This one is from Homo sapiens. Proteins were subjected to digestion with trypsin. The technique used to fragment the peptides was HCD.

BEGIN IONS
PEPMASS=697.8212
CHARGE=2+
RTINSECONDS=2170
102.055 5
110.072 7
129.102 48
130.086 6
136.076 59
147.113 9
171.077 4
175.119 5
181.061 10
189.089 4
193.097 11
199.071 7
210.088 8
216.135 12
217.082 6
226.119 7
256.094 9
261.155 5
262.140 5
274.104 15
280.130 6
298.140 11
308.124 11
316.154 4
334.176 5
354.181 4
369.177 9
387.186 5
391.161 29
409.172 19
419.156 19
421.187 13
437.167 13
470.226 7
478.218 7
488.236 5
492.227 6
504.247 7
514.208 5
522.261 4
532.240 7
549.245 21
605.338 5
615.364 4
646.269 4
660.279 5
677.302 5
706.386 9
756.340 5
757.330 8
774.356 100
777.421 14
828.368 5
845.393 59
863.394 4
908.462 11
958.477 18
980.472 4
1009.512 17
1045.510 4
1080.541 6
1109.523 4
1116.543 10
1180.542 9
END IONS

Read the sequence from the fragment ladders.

The precursor has m/z 697.8212 and charge 2+, which gives a neutral mass of 1393.628 Da.

y series (read from the C-terminus; start 19.018, water plus a proton):
y1 147.113: +128.095 = K
y2 261.155: +114.042 = N
y3 421.187: +160.032 = C(+57.02)
y4 492.227: +71.040 = A
y5 549.245: +57.018 = G
y6 677.302: +128.057 = Q
y7 774.356: +97.054 = P
y8 845.393: +71.037 = A
y9 958.477: +113.084 = L/I
From the final y ion to the whole peptide (MH+): 436.16 = a gap that this step does not resolve

The b series goes from the N-terminus, and its starting value is a proton (1.007):
b2 217.082: +216.075 = possibly D + T, or E + S (order not shown)
b3 274.104: +57.022 = G
b4 437.167: +163.063 = Y

Putting the steps together: [216.075]GYLAPQGAC[Carbamidomethyl]NK. This is not a full sequence. L stands for leucine or isoleucine, which have the same mass.

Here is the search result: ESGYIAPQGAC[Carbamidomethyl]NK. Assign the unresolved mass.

216.075 Da is ES, whose residues add up to 216.075.
Peptide mass: 1393.630 Da (calculated).

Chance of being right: 99%
What each peak is: 774.356 (y7), 845.393 (y8), 136.076 (immonium Y), 129.102 (y1-H2O), 549.245 (y5), 409.172 (a4), 419.156 (b4-H2O), 958.477 (y9), 274.104 (b3), 421.187 (y3), 437.167 (b4), 308.124 (SGY internal), 147.113 (y1), 256.094 (b3-H2O), 757.330 (y7-NH3), 199.071 (b2-H2O), 532.240 (b5-H2O), 226.119 (PQ internal), 130.086 (y1-NH3), 217.082 (b2), 492.227 (y4), 677.302 (y6), 660.279 (y6-NH3), 102.055 (a1), 261.155 (y2), 828.368 (y8-NH3), 334.176 (GYI internal), 514.208 (PQGAC[Carbamidomethyl] internal), 189.089 (a2)